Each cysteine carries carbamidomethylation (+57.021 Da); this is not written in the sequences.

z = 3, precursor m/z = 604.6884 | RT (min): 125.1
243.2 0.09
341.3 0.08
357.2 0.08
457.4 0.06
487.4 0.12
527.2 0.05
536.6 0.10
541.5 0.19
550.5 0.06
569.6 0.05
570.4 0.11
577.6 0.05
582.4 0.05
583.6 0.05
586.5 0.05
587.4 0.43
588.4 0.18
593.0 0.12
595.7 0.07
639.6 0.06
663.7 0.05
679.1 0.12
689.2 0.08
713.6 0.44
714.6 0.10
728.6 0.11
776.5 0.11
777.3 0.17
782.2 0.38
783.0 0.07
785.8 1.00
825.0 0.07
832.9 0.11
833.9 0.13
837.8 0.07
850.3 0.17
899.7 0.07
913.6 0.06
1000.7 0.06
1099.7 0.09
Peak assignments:
mz,ion
243.2,b2
457.4,b8^2+
487.4,y4
541.5,b10-H2O^2+ or y10-H2O^2+
582.4,y5-H2O
663.7,b12^2+
679.1,y12^2+
713.6,y6
714.6,y6 M+1
728.6,y13^2+
776.5,y14-H2O^2+
777.3,b14^2+
785.8,y14^2+
833.9,b15^2+
850.3,y15^2+
899.7,y8
913.6,b8
1000.7,b9
1099.7,y10 or b10
Possible sequences:
1. IENVEKAESVLINLLK [confident, 99%]
Mods: none
Mass error: +1.6 ppm
Intensity explained: 58%
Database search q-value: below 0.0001
Taxon: Staphylococcus aureus

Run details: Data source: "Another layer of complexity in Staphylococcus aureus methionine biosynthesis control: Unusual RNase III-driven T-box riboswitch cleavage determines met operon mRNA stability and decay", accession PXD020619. The specimen is from Staphylococcus aureus subsp. aureus str. Newman. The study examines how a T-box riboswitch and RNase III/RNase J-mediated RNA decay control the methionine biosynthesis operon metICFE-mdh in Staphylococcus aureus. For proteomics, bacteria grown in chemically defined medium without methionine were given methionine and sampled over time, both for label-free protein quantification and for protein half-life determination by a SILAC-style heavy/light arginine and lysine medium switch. Conditions of this sample: strain: Newman; material: cells; medium: chemically defined medium without methionine; treatment: methionine addition after methionine deprivation; dose: 10 mM methionine; time: 60 min after methionine addition; method: Orbitrap Elite, label-free. Proteolysis: trypsin. Note that fragmentation was by CID. Fragments were measured at unit resolution, so match them within 0.5 m/z.